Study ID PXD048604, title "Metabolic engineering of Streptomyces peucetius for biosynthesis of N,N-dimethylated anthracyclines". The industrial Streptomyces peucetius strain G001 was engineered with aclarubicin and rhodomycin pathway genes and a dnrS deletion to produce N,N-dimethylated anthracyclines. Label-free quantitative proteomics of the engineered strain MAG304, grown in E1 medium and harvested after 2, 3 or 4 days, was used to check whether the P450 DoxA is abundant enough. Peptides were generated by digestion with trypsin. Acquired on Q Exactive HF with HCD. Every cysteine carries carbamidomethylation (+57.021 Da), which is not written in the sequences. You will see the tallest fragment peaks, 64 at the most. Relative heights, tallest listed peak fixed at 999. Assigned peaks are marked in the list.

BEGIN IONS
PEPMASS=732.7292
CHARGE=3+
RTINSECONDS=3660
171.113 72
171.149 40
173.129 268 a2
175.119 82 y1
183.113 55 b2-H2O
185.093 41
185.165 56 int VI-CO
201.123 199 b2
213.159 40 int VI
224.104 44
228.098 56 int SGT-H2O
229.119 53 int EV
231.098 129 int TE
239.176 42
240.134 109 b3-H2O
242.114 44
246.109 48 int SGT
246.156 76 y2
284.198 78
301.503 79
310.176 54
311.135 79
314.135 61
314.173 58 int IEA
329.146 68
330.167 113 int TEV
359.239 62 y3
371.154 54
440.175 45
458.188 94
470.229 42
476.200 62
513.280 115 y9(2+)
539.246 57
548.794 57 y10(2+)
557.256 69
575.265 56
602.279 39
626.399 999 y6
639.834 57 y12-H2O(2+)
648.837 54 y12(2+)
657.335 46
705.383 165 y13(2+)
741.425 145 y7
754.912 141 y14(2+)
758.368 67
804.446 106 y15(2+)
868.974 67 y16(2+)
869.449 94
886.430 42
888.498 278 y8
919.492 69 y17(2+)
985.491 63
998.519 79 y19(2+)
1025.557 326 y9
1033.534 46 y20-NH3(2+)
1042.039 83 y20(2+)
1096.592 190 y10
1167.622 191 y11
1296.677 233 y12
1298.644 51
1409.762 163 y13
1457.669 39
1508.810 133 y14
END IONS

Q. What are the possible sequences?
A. ISGTTEVVIEAAHFDPVAIAR, probability 99%
Probably mixed in: VAIVGVGNCAASLVQGVEYYK/3 at m/z 733.05, with 171.113 (b2), 284.198 (b3), 310.176 (y2), 602.279 (y4), 758.368 (y6), 886.430 (y7), 985.491 (y8)